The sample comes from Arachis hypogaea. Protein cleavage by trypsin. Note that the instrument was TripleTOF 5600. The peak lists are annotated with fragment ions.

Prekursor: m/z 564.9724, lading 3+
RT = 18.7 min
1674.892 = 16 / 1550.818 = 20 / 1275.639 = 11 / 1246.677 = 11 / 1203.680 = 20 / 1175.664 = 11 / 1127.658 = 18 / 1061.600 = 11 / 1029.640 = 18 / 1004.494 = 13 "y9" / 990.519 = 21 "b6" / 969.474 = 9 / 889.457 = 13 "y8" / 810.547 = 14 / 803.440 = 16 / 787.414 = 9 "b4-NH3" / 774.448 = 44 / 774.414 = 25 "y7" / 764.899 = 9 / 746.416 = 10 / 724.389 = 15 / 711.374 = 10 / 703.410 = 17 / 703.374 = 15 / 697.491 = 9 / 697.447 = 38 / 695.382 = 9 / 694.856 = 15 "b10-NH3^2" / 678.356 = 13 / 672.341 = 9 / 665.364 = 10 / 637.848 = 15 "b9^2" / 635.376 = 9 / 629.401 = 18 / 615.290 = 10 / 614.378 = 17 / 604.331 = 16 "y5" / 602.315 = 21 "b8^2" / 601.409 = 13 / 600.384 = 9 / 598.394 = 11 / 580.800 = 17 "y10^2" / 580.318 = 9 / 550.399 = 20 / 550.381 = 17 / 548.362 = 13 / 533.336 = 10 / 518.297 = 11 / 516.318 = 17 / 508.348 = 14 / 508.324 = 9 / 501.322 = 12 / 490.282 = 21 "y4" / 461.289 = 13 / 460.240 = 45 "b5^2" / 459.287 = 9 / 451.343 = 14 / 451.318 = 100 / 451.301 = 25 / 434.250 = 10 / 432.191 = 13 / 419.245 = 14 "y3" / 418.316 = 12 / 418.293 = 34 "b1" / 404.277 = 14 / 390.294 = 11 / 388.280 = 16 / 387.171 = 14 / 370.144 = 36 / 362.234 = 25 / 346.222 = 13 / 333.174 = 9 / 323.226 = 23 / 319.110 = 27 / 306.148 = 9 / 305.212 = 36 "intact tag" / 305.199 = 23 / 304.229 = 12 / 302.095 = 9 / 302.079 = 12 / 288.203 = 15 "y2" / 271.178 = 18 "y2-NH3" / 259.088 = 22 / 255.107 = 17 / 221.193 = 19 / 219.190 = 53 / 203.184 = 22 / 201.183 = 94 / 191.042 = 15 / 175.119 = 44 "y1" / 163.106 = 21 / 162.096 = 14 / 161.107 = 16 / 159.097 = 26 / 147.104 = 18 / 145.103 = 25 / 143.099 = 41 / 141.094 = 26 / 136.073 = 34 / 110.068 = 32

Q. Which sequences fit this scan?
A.
1) [iTRAQ8plex]-IDRDDAVNAMLR, probability 0.99

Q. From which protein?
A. NADP-dependent oxidoreductase domain-containing protein (Ahy_A02g006687, A0A445EB02), residues 77 to 88.

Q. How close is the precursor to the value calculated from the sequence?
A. theoretical_mz=564.9717; error=+1.3 ppm.

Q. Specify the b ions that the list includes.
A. b1, b5, b6, b8 and b9.

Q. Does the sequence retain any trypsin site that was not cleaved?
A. n = 1; after R3.